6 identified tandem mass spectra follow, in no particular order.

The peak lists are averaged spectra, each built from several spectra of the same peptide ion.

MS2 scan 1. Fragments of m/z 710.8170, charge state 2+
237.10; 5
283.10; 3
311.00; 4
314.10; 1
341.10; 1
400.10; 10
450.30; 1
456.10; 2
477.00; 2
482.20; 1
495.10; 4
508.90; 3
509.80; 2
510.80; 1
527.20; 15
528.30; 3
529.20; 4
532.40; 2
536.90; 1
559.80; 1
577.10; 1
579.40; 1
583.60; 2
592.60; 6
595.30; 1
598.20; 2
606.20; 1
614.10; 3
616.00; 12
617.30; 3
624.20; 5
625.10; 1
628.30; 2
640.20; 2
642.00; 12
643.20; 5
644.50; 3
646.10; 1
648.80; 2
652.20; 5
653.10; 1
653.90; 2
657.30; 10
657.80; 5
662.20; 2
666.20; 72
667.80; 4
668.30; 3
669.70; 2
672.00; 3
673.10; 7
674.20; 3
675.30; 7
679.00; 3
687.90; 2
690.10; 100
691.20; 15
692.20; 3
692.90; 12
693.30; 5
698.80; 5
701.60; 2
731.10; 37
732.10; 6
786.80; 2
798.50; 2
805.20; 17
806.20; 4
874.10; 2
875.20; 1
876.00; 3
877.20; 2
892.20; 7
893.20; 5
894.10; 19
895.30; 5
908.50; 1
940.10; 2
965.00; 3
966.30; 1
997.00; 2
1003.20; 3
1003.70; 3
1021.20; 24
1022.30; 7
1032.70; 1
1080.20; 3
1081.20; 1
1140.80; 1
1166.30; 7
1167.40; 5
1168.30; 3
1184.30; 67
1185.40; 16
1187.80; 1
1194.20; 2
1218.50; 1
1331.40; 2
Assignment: LINDAYDSEYFA
Certainty: 99%
Elemental formula: C65H89N13O23
Bond coverage: 8 of 11
Source protein: Glycerol kinase (glpK, P0A6F3)
Protein positions: 323-334
Peak labels: y2 = 237.10, y3 = 400.10, b4 = 456.10, b5 = 527.20, b5 13C = 528.30, y4 = 529.20, y5-H2O = 598.20, y5 = 616.00, b6-H2O = 672.00, b6-NH3 = 673.10, b6-NH3 13C = 674.20, b6 = 690.10, b6 13C = 691.20, precursor-H2O^2 = 701.60, y6 = 731.10, y6 13C = 732.10, b7 = 805.20, b7 13C = 806.20, b8 = 892.20, y7 = 894.10, b9-H2O = 1003.20, b9 = 1021.20, b9 13C = 1022.30, y9 = 1080.20, y9 13C = 1081.20, b10-H2O = 1166.30, b10 = 1184.30, b10 13C = 1185.40

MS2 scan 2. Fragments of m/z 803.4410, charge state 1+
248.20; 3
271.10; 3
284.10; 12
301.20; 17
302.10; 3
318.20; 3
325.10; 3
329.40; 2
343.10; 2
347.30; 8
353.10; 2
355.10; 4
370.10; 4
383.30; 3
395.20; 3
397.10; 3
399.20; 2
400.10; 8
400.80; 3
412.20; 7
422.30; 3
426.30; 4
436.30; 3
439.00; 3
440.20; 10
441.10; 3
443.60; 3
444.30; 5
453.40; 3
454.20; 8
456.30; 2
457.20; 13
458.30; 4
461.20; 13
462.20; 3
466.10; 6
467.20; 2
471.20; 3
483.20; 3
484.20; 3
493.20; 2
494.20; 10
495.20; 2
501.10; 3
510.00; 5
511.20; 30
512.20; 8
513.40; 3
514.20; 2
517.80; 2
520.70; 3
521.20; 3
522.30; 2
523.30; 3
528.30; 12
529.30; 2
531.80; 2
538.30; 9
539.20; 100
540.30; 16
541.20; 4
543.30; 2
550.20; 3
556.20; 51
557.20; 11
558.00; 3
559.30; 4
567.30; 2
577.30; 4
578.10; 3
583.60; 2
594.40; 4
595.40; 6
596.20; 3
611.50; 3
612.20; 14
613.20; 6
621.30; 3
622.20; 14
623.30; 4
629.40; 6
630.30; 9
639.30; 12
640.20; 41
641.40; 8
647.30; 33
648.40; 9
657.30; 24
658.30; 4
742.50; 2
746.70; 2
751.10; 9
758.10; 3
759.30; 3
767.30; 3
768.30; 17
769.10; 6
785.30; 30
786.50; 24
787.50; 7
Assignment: GVWNVTK
Certainty: 99%
Elemental formula: C37H58N10O10
Bond coverage: 5 of 6
Source protein: Oxidoreductase UcpA (ucpA, P37440)
Protein positions: 116-122
Peak labels: b4 = 457.20, b4 13C = 458.30, y4 = 461.20, y4 13C = 462.20, a5 = 528.30, b5-H2O = 538.30, b5-NH3 = 539.20, b5-NH3 13C = 540.30, b5 = 556.20, b5 13C = 557.20, y5-NH3 = 630.30, b6-H2O = 639.30, b6-NH3 = 640.20, y5 = 647.30, y5 13C = 648.40, b6 = 657.30, b6 13C = 658.30, precursor-H2O = 785.30

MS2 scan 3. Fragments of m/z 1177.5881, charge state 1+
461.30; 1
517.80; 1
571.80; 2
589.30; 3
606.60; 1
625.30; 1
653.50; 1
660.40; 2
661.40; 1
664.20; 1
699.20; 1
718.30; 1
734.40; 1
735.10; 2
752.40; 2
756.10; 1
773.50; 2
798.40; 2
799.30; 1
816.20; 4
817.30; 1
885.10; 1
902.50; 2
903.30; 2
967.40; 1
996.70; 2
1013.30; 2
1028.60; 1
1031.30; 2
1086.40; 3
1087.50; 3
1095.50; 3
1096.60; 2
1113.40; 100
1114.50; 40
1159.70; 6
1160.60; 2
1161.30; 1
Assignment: M(ox)QELAQVSQK
Certainty: 90%
Elemental formula: C48H84N14O18S
Bond coverage: 2 of 9
Source protein: Chaperone protein DnaK (dnaK, P0A6Y8)
Protein positions: 588-597
Peak labels: y6 = 660.40, y6 13C = 661.40, y7 = 773.50, b7-H2O = 798.40, b7-H2O 13C = 799.30

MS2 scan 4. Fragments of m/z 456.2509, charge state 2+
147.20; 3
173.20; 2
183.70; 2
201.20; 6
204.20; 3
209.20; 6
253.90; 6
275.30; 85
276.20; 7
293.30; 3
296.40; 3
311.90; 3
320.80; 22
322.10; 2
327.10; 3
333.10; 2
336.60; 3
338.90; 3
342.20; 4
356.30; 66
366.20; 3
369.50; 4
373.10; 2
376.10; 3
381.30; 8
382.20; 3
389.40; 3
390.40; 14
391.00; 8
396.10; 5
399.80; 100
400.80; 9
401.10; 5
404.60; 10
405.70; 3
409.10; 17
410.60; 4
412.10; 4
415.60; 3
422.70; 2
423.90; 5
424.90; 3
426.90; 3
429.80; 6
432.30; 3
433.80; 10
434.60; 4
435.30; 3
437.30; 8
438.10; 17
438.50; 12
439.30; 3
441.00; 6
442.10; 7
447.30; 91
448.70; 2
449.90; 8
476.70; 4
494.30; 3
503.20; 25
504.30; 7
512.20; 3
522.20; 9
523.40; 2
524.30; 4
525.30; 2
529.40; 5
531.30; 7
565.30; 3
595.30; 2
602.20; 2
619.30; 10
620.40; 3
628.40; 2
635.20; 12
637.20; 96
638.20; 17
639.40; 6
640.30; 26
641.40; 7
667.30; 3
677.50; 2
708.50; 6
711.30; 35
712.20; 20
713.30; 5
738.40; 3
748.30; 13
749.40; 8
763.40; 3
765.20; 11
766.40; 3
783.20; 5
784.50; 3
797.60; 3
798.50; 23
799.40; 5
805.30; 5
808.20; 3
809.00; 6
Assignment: ISAHIDAGK
Certainty: 99%
Elemental formula: C39H66N12O13
Bond coverage: 8 of 8
Source protein: Elongation factor G (fusA, P0A6M8)
Protein positions: 15-23
Peak labels: a2 = 173.20, b2 = 201.20, y2 = 204.20, y3 = 275.30, y6^2 = 320.80, y7^2 = 356.30, y8^2 = 399.80, b4 = 409.10, precursor-H2O^2 = 447.30, y5 = 503.20, b5 = 522.20, b6-H2O = 619.30, b6-H2O 13C = 620.40, b6 = 637.20, b6 13C = 638.20, y6 = 640.30, y6 13C = 641.40, y7 = 711.30, y7 13C = 712.20, b8 = 765.20, y8 = 798.50, y8 13C = 799.40

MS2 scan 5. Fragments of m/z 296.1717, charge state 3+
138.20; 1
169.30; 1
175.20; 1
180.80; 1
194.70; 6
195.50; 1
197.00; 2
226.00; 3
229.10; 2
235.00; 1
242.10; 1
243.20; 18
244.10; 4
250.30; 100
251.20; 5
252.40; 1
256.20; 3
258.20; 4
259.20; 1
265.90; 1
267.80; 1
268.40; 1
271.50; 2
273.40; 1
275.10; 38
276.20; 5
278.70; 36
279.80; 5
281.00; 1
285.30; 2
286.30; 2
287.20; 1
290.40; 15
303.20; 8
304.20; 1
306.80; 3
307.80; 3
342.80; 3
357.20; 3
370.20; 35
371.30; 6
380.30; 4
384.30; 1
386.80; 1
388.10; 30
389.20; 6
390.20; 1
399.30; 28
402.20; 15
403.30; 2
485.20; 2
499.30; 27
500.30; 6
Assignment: HHLPVQR
Certainty: 98%
Elemental formula: C39H63N15O9
Bond coverage: 4 of 6
Source protein: Lipoyl synthase (lipA, P60716)
Protein positions: 271-277
Peak labels: b4^2 = 243.20, y4^2 = 250.30, b2 = 275.10, precursor-H2O^3 = 290.40, y2 = 303.20, y5^2 = 306.80, b3-H2O = 370.20, b3-H2O 13C = 371.30, b3 = 388.10, b3 13C = 389.20, y3 = 402.20, y3 13C = 403.30, y4 = 499.30, y4 13C = 500.30

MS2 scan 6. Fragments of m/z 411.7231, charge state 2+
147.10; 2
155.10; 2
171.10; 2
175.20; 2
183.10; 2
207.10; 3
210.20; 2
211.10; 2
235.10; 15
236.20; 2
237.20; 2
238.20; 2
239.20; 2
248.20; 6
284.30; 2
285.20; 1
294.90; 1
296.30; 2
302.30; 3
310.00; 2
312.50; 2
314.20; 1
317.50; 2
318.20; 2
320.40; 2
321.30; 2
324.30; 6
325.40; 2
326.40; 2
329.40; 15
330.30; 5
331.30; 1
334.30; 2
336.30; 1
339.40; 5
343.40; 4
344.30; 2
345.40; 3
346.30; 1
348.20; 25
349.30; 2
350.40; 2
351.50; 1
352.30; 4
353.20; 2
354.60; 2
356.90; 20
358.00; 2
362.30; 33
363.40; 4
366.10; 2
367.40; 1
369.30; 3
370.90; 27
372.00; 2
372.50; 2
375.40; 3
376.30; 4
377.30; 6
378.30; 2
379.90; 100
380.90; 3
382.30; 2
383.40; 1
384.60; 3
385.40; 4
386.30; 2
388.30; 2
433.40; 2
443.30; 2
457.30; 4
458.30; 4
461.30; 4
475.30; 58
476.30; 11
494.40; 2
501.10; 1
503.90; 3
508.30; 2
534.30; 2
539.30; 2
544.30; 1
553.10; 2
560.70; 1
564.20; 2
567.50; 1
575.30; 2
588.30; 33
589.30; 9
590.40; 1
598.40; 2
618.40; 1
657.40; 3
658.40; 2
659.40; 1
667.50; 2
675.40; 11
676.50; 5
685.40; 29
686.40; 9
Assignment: M(ox)SLINTK
Certainty: 99%
Elemental formula: C34H63N9O12S
Bond coverage: 5 of 6
Source protein: Alkyl hydroperoxide reductase C (ahpC, P0AE08)
Protein positions: 1-7
Peak labels: a2 = 207.10, b2 = 235.10, y2 = 248.20, y6-H2O^2 = 329.40, b3 = 348.20, y3 = 362.30, y3 13C = 363.40, y4-H2O = 457.30, b4 = 461.30, y4 = 475.30, y4 13C = 476.30, b5 = 575.30, y5 = 588.30, y5 13C = 589.30, y6-H2O = 657.40, y6 = 675.40

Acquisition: The material is from Escherichia coli. Precursors were fragmented using CID. The fragment scans are low resolution (about ±0.5 m/z).